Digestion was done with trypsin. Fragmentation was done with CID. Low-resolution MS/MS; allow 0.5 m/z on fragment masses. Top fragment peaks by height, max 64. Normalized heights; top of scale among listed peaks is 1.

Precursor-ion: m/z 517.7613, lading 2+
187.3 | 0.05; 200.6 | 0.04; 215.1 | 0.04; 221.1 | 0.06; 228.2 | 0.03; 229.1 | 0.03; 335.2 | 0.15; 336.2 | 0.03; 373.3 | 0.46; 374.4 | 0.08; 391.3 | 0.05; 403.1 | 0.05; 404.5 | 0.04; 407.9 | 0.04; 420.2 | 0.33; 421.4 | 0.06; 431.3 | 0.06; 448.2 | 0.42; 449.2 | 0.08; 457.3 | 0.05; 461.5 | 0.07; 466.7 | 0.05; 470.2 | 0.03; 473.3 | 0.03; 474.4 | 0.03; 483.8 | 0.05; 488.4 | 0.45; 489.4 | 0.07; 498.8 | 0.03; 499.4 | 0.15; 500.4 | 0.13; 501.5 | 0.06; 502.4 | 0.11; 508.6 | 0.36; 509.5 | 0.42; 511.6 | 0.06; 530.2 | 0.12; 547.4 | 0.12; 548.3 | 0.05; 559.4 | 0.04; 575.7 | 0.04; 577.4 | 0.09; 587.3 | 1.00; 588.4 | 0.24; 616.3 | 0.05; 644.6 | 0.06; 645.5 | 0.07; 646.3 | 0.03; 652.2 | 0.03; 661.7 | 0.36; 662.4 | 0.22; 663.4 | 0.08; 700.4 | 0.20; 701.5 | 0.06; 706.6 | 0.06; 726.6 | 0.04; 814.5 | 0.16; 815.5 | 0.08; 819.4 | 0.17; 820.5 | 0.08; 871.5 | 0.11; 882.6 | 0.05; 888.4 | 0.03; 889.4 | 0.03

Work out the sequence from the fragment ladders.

Since the precursor at m/z 517.7613 has charge 2+, its neutral mass is 1033.508 Da.

With water plus a proton (19.018) as the starting point, the y ladder from the C-terminus reads:
y ion 373.3: +354.3 = an unresolved gap
y ion 488.4: +115.1 = D
y ion 587.3: +98.9 = V
y ion 700.4: +113.1 = L/I
y ion 814.5: +114.1 = N
y ion 871.5: +57.0 = G
Interval from the last y ion to the full peptide (MH+): 163.0 = Y

Here is the b series, read from the N-terminus and starting from a proton (1.007):
b2 221.1: +220.1 = a mass that would fit G + Y
b3 335.2: +114.1 = N
b4 448.2: +113.0 = L/I
b5 547.4: +99.2 = V
b6 662.4: +115.0 = D
b8 888.4: +226.0 = a mass that would fit E + P, or L/I + L/I
Mass difference, last b ion to MH+ minus H2O: 128.1 = K/Q

Result: YGNLVD(226.0 Da)(K/Q), incomplete where a mass is shown. Any L could be I.

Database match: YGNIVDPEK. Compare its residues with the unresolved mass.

- PE: calculated 226.095, observed 226.0
Peptide mass: 1033.508 Da (calculated).

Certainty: 99%
Labelled peaks: 221.1 b2, 335.2 b3, 373.3 y3, 374.4 y3 13C, 431.3 b4-17, 448.2 b4, 449.2 b4 13C, 470.2 y4-18, 488.4 y4, 489.4 y4 13C, 508.6 parent-18^2, 547.4 b5, 548.3 b5 13C, 587.3 y5, 588.4 y5 13C, 662.4 b6, 663.4 b6 13C, 700.4 y6, 701.5 y6 13C, 814.5 y7, 815.5 y7 13C, 871.5 y8, 888.4 b8